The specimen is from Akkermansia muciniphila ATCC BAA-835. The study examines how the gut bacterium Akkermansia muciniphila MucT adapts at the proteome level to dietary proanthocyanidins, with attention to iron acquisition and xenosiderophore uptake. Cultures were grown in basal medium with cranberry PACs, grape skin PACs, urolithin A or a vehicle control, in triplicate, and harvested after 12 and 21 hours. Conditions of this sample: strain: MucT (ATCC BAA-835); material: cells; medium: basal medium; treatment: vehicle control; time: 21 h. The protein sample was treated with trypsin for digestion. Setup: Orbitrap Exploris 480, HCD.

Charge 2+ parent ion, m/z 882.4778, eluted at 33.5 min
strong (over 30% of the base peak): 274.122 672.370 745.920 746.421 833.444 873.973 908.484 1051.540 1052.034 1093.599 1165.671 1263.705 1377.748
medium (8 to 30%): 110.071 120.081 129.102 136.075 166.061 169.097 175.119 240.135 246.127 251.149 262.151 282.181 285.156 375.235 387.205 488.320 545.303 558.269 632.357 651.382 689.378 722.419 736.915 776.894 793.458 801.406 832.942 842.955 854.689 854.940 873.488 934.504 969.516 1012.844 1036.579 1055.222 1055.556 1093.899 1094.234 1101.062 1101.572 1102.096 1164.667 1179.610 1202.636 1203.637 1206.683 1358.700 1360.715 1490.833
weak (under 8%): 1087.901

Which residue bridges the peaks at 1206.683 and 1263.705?
They sit 57.022 apart, and that matches glycine (G) (residue mass 57.021).

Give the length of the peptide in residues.
16 residues in total.

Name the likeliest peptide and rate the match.
VC[Propionamide]LNGLGKDAAYIISR - 0.90

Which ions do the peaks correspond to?
- 136.08: imm(Y)
- 175.12: y1
- 246.13: a2
- 262.15: y2
- 274.12: b2
- 285.16: internal-LNG
- 375.24: y3
- 387.21: b3
- 488.32: y4
- 558.27: b5
- 632.36: y12²⁺
- 651.38: y5
- 689.38: y13²⁺
- 722.42: y6
- 736.92: y14-H2O²⁺
- 745.92: y14²⁺
- 746.42: y14²⁺ iso1
- 793.46: y7
- 832.94: y15²⁺
- 833.44: y15²⁺ iso1
- 908.48: y8
- 1036.58: y9
- 1093.60: y10
- 1206.68: y11
- 1263.71: y12
- 1360.72: y13-NH3
- 1377.75: y13
- 1490.83: y14

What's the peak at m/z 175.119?
The m/z 175.119 peak is y1, meaning the last residue (R), charge 1+.